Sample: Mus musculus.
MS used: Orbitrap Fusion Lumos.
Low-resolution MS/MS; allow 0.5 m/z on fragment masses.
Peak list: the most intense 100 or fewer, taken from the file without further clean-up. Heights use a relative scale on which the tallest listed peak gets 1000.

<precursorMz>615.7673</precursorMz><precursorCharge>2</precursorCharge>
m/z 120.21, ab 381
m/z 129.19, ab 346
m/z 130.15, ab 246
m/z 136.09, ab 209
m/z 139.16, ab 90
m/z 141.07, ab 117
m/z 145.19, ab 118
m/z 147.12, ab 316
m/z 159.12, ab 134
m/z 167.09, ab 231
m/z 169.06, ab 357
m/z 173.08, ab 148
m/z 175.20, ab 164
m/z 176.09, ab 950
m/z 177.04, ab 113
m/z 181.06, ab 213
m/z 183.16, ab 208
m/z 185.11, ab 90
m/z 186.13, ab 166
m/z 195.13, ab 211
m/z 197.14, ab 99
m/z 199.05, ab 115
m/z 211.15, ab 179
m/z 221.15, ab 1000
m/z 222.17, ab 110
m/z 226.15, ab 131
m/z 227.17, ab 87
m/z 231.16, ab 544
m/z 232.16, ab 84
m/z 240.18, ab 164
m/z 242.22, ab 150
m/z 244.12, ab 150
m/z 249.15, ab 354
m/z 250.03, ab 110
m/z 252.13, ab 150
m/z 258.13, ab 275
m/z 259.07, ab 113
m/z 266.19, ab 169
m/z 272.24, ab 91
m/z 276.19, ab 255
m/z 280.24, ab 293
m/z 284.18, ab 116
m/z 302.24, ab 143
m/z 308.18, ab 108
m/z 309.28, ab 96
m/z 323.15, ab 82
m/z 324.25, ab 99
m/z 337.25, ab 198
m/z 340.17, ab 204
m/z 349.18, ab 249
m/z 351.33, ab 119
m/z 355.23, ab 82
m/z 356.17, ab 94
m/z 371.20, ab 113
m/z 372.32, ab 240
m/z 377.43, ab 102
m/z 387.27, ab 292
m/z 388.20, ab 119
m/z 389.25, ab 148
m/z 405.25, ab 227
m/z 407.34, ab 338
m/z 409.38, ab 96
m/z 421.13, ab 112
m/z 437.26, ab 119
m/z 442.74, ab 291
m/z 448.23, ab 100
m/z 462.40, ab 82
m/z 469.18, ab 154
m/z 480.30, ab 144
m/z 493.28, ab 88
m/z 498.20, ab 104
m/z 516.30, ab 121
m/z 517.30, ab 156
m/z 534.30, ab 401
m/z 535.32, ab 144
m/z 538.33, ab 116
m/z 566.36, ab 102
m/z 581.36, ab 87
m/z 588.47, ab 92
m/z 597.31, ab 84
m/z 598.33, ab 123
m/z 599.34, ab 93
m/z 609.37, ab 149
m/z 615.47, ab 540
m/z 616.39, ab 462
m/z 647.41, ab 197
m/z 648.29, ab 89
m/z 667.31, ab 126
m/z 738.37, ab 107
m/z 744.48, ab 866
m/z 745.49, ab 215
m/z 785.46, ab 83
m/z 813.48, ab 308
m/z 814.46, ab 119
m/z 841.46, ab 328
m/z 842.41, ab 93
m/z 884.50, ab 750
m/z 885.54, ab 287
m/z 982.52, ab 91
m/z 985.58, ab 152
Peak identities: 129.19 is y1-H2O; 147.12 is y1; 221.15 is a2; 231.16 is b2-H2O; 249.15 is b2; 258.13 is y2-H2O; 276.19 is y2; 302.24 is b3-H2O; 389.25 is b4-H3PO4; 405.25 is y3; 407.34 is y7-H3PO4^2+; 469.18 is b4-H2O; 516.30 is y4-H2O; 534.30 is y4; 535.32 is y4 M+1; 647.41 is y5; 648.29 is y5 M+1; 744.48 is y6; 745.49 is y6 M+1; 813.48 is y7-H3PO4; 814.46 is y7-H3PO4 M+1; 884.50 is y8-H3PO4; 885.54 is y8-H3PO4 M+1; 982.52 is y8; 985.58 is y9-H3PO4
Assignment: FTAS[Phospho]PLEEEK (prob. 99%)
Calculated monoisotopic mass: 1229.5217 Da
Mass error: -1.3 ppm
Source protein: Biliverdin reductase A (Blvra, Q9CY64)
Location: 151-160
Species: Mus musculus
Observed mass: 1229.520 Da